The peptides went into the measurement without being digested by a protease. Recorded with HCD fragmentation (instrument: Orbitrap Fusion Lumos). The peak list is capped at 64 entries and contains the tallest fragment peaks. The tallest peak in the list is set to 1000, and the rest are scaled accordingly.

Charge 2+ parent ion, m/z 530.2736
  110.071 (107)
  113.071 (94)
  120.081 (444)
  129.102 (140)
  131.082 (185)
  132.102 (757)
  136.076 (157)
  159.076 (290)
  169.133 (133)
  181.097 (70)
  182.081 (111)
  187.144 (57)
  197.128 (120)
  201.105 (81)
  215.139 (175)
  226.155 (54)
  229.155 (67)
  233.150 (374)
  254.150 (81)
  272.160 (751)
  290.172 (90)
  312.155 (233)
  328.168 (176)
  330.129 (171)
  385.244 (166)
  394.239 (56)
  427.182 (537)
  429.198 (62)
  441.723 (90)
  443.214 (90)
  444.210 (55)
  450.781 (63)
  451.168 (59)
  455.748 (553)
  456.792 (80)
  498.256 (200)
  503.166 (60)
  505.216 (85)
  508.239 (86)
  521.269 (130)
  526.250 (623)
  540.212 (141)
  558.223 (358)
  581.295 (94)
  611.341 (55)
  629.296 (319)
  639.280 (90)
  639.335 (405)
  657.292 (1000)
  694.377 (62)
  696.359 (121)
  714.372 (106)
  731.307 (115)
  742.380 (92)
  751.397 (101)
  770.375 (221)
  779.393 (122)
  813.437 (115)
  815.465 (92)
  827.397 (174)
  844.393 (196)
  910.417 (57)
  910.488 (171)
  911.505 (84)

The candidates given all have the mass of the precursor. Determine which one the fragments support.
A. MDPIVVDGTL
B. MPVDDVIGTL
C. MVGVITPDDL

B - MPVDDVIGTL.

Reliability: very strong
Assigned peaks: 657.292 = b6, 132.102 = y1, 272.160 = y3-H2O, 526.250 = int PVDDV, 427.182 = int PVDD, 639.335 = int PVDDVI, 233.150 = y2, 558.223 = b5, 629.296 = a6, 159.076 = int GT, 312.155 = int PVD, 770.375 = b7, 131.082 = int GT-CO, 328.168 = b3, 215.139 = y2-H2O, 827.397 = b8, 330.129 = int VDD, 910.488 = y9-H2O, 385.244 = y4-H2O, 540.212 = b5-H2O, 169.133 = int PV-CO, 521.269 = parent-H2O^2, 197.128 = int PV, 813.437 = y8-H2O, 714.372 = y7-H2O, 742.380 = a7, 639.280 = b6-H2O, 443.214 = int DDVI, 290.172 = y3, 201.105 = a2, 429.198 = int VDDV